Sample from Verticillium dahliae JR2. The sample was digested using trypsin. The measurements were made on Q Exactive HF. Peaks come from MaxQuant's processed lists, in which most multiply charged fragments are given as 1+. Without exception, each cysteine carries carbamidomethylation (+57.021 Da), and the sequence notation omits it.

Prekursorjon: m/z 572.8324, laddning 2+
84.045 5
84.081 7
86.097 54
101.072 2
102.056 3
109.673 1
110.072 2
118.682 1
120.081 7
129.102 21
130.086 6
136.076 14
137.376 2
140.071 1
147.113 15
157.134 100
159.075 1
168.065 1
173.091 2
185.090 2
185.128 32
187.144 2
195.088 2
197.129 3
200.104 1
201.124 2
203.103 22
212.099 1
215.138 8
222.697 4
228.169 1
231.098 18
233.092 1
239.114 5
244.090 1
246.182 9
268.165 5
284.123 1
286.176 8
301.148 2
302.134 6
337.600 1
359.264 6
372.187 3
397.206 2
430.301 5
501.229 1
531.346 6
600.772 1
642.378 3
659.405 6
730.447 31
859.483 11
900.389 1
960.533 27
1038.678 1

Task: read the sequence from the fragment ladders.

The neutral mass calculated from the precursor m/z 572.8324 and charge 2+ is 1143.650 Da.

Here is the y series, read from the C-terminus and starting from water plus a proton (19.018):
y1 147.113: +128.095 = K
y2 246.182: +99.069 = V
y3 359.264: +113.082 = L/I
y4 430.301: +71.037 = A
y5 531.346: +101.045 = T
y6 659.405: +128.059 = Q
y7 730.447: +71.042 = A
y8 859.483: +129.036 = E
y9 960.533: +101.050 = T
Remaining mass between the last y ion and MH+: 184.12 = a gap (could be A + L/I, in either order)

b fragments, read from the N-terminus, starting with one proton (1.007):
b2 185.128: +184.121 = a gap (could be A + L/I, in either order)
b3 286.176: +101.048 = T

Together the steps give <gap 184.121>TEAQTALVK, with each open stretch written as its mass. I and L are not distinguished.

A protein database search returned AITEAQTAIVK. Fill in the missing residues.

AI weighs 184.121, for the gap of 184.121.
Total: 1143.650 Da calculated, 1143.650 Da from the precursor.

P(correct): 99%
Marked peaks: 84.045 immonium E-H2O; 84.081 immonium K-NH3; 86.097 immonium L/I; 101.072 immonium Q; 102.056 immonium E; 129.102 y1-H2O; 130.086 y1-NH3; 147.113 y1; 157.134 a2; 173.091 int. TA; 185.128 b2; 187.144 int. IT-CO; 197.129 int. IT-H2O; 200.104 int. AQ; 203.103 int. TE-CO; 215.138 int. IT; 228.169 y2-H2O; 231.098 int. TE; 246.182 y2; 268.165 b3-H2O; 284.123 int. TEA-H2O; 286.176 b3; 301.148 int. AQT; 302.134 int. TEA; 359.264 y3; 372.187 int. AQTA; 397.206 b4-H2O; 430.301 y4; 531.346 y5; 642.378 y6-NH3; 659.405 y6; 730.447 y7; 859.483 y8; 960.533 y9